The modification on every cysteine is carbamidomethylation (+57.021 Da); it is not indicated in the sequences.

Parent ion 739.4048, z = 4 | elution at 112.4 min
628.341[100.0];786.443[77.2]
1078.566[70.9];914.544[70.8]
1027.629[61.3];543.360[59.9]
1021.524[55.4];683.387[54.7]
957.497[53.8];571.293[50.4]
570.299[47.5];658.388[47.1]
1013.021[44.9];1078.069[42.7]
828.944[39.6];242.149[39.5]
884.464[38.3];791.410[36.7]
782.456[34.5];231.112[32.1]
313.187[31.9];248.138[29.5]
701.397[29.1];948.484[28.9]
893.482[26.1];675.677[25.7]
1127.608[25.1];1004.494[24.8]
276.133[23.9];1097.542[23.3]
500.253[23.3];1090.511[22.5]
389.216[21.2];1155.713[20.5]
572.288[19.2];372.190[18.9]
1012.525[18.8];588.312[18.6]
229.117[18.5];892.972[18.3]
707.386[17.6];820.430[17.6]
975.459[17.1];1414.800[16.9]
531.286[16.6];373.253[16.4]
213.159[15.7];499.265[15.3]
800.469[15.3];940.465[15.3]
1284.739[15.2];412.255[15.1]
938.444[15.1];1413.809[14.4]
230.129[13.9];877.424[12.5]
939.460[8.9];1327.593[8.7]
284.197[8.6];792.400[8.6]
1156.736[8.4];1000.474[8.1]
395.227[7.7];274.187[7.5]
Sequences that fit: {"QFIQALVLQEQNEEEKLKQDAVVVR": "99%"}
Modifications: none | Monoisotopic mass: 2953.5873 Da | Bonds covered: 20 of 24
Matched peaks: 274.187 y2, 373.253 y3, 543.360 y5, 658.388 y6, 786.443 y7, 914.544 y8, 1027.629 y9, 1155.713 y10, 1284.739 y11, 1413.809 y12, 828.944 y14^2, 892.972 y15^2, 957.497 y16^2, 1021.524 y17^2, 1078.069 y18^2, 1127.608 y19^2, 707.386 y24^4, 276.133 b2, 389.216 b3, 588.312 b5, 701.397 b6, 800.469 b7, 820.430 y14-NH3^2, 884.464 y15-NH3^2, 948.484 y16-H2O^2, 1013.021 y17-NH3^2, 372.190 b3-NH3, 499.265 b4-H2O, 500.253 b4-NH3, 570.299 b5-H2O, 571.293 b5-NH3, 683.387 b6-H2O, 782.456 b7-H2O, 1012.525 b17-NH3^2, 248.138 a2, 213.159 LV internal, 242.149 IQ internal, 284.197 ALV internal, 313.187 IQA internal, 412.255 QALV internal, 1078.566 y18^2 isotope, 1414.800 y12 isotope

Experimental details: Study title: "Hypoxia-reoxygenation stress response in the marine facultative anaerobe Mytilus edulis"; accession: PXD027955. Sample from Mytilus edulis. Experimental condition: material: digestive gland mitochondria; extract: phosphoprotein enrichment; treatment: hypoxia-reoxygenation (10 min anoxia, 15 min reoxygenation). The peptides come from proteins digested with trypsin. The experiment used Q Exactive as its mass spectrometer.